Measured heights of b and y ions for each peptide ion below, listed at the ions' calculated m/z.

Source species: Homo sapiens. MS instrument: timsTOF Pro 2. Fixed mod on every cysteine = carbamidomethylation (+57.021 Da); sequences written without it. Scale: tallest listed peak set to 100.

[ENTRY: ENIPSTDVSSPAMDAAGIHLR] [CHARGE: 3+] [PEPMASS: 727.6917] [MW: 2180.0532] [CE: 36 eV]
244.093 <79.0> [b2]
288.203 <49.1> [y2]
425.262 <42.1> [y3]
454.230 <52.6> [b4]
576.303 <100.0> [y11^2]
595.367 <19.3> [y5]
666.405 <63.1> [y6]
737.442 <43.8> [y7]
864.423 <36.8> [y17^2]
912.949 <45.6> [y18^2]

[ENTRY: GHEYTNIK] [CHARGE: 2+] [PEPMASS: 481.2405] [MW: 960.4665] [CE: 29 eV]
195.088 <57.7> [b2]
260.197 <16.8> [y2]
324.130 <61.2> [b3]
374.240 <67.3> [y3]
475.287 <28.6> [y4]
487.194 <34.7> [b4]
588.241 <45.4> [b5]
638.351 <47.5> [y5]
702.284 <78.1> [b6]
767.393 <100.0> [y6]
815.368 <21.9> [b7]
904.452 <5.1> [y7]

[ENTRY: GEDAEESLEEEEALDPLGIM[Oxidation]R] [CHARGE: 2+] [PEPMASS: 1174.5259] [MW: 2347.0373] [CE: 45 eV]
322.154 <90.0> [y2]
492.260 <94.0> [y4]
502.178 <82.0> [b5]
631.221 <24.0> [b6]
702.397 <62.0> [y6]
718.253 <56.0> [b7]
817.424 <96.0> [y7]
1001.545 <100.0> [y9]

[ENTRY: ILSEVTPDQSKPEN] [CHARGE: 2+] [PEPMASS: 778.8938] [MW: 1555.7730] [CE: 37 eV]
227.175 <54.1> [b2]
262.103 <54.1> [y2]
314.207 <47.6> [b3]
359.156 <24.2> [y3]
443.250 <88.7> [b4]
487.251 <27.4> [y4]
542.318 <18.5> [b5]
574.283 <21.0> [y5]
643.366 <33.1> [b6]
702.342 <8.9> [y6]
817.369 <8.1> [y7]
914.421 <100.0> [y8]
1015.469 <37.1> [y9]
1114.537 <9.7> [y10]
1198.631 <9.7> [b11]
1330.612 <47.6> [y12]

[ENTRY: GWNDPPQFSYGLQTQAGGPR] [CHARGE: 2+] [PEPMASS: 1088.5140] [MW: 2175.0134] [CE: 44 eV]
244.108 <67.9> [b2]
329.193 <100.0> [y3]
358.151 <73.2> [b3]
386.215 <75.0> [y4]
457.252 <98.2> [y5]
473.178 <89.3> [b4]
570.231 <42.8> [b5]
585.310 <55.4> [y6]
667.283 <42.8> [b6]
686.358 <48.2> [y7]
795.342 <62.5> [b7]
814.417 <78.6> [y8]
927.501 <17.9> [y9]
942.410 <42.8> [b8]
984.522 <39.3> [y10]
1029.443 <42.8> [b9]
1147.585 <41.1> [y11]
1381.686 <17.9> [y13]